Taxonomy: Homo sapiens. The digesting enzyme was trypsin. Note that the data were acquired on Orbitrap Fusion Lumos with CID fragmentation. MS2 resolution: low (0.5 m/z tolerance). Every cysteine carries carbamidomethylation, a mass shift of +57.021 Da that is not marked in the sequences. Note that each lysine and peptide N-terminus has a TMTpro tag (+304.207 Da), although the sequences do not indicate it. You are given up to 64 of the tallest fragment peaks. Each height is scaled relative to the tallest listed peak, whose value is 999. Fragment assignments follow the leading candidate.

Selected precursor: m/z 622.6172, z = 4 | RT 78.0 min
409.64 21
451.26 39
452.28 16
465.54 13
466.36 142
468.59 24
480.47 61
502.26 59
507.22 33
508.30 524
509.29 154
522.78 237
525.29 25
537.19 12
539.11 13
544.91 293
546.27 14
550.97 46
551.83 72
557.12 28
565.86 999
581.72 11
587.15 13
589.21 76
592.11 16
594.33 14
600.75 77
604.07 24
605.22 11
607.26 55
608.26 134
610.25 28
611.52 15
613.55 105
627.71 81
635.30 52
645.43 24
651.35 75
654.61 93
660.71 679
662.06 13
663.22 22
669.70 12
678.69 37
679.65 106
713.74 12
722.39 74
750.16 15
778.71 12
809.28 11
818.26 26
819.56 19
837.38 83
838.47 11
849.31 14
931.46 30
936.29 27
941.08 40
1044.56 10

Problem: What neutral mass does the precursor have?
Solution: From (m/z − 1.00728) × 4 we get 2486.440 Da.

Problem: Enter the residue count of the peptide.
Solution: Its length is 15 residues.

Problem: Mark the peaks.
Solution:
451.26,y1
508.30,y2
607.26,y3
837.38,y5
635.30,y6 2+
818.26,b5
931.46,b6
466.36,b6 2+
1044.56,b7
522.78,b7 2+
941.08,b12 2+
600.75,b9-H2O 2+
452.28,y1 iso1
509.29,y2 iso1
838.47,y5 iso1

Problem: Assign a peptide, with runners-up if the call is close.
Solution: AELEALLSSKDDVGK, probability 99%

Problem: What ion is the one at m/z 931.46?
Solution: m/z 931.46 is due to b6, that is, the first 6 residues (AELEAL), charge 1+.